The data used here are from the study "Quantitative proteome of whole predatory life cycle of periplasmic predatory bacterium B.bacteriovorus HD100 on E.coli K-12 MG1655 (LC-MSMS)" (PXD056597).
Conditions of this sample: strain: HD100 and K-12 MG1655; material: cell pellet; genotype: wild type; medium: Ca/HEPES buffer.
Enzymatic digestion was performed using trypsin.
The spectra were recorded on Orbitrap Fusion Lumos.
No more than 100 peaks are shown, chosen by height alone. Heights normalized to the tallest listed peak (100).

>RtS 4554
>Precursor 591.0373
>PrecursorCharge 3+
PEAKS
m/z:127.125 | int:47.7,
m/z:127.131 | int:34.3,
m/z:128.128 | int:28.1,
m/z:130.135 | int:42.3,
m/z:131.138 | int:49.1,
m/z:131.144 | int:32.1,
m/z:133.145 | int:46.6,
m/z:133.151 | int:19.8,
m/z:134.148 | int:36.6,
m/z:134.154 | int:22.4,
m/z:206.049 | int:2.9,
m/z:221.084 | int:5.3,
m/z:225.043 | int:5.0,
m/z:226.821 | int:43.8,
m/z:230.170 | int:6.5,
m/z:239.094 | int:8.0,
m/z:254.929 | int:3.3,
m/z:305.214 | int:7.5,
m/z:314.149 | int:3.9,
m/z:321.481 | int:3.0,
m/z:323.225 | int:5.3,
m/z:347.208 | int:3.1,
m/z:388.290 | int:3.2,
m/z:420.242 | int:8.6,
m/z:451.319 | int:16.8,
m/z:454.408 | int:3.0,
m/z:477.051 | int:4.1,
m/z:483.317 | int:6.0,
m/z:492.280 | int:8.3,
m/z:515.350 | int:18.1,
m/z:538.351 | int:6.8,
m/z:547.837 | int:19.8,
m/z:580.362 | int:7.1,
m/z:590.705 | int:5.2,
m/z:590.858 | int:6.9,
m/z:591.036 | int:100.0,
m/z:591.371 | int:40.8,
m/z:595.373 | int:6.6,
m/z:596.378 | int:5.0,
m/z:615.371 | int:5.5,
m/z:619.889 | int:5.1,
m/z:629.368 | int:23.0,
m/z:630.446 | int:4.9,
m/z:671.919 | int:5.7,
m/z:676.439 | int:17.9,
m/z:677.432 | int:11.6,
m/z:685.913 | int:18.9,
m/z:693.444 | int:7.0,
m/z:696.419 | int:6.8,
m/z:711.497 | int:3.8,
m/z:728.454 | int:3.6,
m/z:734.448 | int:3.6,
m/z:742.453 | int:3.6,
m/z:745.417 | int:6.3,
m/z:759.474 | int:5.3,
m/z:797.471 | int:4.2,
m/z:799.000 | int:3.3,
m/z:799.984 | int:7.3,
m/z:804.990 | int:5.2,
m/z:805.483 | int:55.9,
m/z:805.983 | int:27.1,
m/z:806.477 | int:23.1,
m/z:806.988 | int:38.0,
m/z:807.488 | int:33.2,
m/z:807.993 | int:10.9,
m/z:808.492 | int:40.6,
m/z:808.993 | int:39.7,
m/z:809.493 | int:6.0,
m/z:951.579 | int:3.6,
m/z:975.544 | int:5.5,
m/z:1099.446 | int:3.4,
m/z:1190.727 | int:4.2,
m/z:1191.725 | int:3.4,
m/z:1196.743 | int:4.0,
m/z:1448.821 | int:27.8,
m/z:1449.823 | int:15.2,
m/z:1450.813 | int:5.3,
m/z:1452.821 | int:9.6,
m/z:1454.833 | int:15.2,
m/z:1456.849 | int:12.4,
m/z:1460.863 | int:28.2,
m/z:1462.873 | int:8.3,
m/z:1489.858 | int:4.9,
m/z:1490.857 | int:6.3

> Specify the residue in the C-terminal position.
Arginine, R.

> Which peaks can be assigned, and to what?
127.125 → reporter ion
127.131 → reporter ion
128.128 → reporter ion
130.135 → reporter ion
131.138 → reporter ion
131.144 → reporter ion
133.145 → reporter ion
133.151 → reporter ion
134.148 → reporter ion
134.154 → reporter ion
305.214 → intact tag
420.242 → b1
483.317 → b3^2+
547.837 → b4^2+
591.036 → parent^3+
591.371 → parent^3+ iso1
619.889 → y7^2+
629.368 → b5^2+
676.439 → y8^2+
677.432 → y5
685.913 → b6^2+
742.453 → b7^2+
799.000 → b8^2+

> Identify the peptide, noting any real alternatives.
[+304.2071]-DIK[+304.2071]EYIILR
Posterior probability: 99%
Close rivals: none found

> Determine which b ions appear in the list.
b1, b3, b4, b5, b6, b7 and b8.

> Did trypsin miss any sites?
1 altogether: after K3.

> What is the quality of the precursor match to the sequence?
Error 0.0 ppm vs. calculated m/z 591.0373.

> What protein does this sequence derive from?
histidine kinase (phoR, Q6MP47), residues 397 to 405.